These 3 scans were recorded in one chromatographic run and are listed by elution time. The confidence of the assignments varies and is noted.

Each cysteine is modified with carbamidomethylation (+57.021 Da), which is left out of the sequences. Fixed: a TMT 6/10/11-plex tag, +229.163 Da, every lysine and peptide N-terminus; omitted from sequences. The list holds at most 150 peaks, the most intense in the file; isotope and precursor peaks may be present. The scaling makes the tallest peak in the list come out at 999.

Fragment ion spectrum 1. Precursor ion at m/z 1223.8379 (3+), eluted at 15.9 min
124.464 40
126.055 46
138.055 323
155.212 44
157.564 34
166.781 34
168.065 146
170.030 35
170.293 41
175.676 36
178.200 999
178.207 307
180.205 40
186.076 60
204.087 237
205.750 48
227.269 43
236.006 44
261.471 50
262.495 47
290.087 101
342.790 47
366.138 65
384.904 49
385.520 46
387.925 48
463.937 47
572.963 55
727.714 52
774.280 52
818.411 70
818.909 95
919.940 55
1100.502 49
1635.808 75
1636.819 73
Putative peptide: no confident match
Observed mass: 3668.492 Da

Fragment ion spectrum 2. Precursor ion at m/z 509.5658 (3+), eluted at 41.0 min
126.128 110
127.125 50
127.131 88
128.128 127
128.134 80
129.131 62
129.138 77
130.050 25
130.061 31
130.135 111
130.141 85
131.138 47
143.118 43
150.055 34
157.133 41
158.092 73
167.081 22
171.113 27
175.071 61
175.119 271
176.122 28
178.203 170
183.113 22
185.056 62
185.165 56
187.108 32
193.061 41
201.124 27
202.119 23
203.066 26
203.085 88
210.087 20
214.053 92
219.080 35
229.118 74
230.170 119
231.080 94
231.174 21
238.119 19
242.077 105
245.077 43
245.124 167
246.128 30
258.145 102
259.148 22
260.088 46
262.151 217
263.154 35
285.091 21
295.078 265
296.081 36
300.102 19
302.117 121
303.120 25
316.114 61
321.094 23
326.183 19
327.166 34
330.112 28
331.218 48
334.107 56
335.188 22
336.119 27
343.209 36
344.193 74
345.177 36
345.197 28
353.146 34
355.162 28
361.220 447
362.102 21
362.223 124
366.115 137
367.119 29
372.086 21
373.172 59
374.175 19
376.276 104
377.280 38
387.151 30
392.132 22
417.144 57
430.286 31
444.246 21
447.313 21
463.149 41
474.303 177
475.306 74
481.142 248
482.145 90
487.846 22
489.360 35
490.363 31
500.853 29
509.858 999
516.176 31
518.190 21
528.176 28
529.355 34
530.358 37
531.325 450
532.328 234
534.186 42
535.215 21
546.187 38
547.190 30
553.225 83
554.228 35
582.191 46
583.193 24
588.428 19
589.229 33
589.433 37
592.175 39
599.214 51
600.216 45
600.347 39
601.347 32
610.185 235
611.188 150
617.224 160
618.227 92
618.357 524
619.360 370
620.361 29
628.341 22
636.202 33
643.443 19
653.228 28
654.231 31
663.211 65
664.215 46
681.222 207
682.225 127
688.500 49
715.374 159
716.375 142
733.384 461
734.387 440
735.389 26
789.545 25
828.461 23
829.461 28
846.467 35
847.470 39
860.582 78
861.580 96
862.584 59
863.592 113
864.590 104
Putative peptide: no peptide assigned
Observed mass: 1525.676 Da

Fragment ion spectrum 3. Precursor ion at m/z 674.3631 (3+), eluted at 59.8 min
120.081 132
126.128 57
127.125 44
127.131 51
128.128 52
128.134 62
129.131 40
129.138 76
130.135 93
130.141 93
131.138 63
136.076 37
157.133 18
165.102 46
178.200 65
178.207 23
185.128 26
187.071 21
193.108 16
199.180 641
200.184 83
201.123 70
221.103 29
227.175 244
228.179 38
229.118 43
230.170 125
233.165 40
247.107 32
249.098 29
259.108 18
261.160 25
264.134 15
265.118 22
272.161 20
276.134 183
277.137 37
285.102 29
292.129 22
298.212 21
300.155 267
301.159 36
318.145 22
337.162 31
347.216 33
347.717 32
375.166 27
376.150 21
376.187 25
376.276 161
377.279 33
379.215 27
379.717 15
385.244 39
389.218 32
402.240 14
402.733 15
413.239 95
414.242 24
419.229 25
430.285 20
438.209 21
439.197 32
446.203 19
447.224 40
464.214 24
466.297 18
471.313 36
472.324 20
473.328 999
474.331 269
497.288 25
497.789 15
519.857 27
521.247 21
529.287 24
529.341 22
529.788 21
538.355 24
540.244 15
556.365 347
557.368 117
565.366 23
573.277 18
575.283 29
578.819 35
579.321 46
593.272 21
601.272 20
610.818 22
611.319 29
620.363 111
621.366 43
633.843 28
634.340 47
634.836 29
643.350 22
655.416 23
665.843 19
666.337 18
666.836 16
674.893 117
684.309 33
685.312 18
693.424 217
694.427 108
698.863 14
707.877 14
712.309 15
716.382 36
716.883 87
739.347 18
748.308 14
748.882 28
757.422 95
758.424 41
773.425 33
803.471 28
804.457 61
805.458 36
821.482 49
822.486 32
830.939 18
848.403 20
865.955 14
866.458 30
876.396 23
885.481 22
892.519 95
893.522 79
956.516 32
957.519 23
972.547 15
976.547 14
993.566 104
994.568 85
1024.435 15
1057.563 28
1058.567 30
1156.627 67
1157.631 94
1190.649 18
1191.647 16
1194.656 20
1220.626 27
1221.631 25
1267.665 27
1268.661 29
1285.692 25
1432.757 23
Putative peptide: unknown
Observed mass: 2020.067 Da

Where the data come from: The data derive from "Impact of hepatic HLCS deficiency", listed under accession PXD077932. Derived from Mus musculus. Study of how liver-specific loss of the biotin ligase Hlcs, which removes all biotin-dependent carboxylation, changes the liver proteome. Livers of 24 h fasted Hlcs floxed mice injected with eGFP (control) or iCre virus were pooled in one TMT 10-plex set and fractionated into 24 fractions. For digestion, trypsin was used. Precursors were fragmented using HCD; instrument: Orbitrap Fusion Lumos.